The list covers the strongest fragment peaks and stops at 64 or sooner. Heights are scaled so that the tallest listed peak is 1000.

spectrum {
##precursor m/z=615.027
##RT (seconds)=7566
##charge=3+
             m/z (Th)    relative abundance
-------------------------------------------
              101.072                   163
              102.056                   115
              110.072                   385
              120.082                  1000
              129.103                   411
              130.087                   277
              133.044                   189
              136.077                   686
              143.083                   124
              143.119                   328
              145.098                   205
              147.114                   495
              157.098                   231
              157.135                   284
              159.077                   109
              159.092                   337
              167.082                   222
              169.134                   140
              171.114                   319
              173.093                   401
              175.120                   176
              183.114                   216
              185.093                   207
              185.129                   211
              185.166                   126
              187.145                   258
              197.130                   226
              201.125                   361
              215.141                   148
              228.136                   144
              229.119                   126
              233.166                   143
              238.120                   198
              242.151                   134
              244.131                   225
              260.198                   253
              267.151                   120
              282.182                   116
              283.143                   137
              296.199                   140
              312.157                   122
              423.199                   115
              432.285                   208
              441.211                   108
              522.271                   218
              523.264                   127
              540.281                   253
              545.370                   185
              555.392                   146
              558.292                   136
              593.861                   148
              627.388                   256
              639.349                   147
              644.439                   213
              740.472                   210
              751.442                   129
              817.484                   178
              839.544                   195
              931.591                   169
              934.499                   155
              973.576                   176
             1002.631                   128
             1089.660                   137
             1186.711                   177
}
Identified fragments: y(1) at 147.114; y(2) at 260.198; y(4) at 432.285; y(5) at 545.370; y(6) at 644.439; y(9) at 931.591; y(10) at 1002.631; y(11) at 1089.660; y(12) at 1186.711; y(12)²⁺ at 593.861; b(6) at 558.292; y(1)-H2O at 129.103; y(1)-NH3 at 130.087; b(3)-H2O at 283.143; b(5)-H2O at 441.211; b(6)-H2O at 540.281; b(7)-H2O at 639.349; a(1) at 101.072; int ATA at 244.131; int VVP at 296.199
Candidate sequences:
#1 QATASVVPSASSLVITALK (99%)
Modified residues: none; Share of listed intensity explained: 29%; Bonds covered: 10 of 18; Source protein: Large ribosomal subunit protein uL11 (RPL12, Q5AJF7); Measured neutral mass: 1842.059 Da; Order not fixed by the main ion series: Q1-V6, S11-L13, T16-A17

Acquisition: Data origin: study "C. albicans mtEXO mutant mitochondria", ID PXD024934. Organism(s): Candida albicans. Recorded for this sample: material: isolated mitochondria; extract: FASP trypsin digest. Digest: trypsin. Instrument used: LTQ Orbitrap Elite. Fragmentation used: HCD.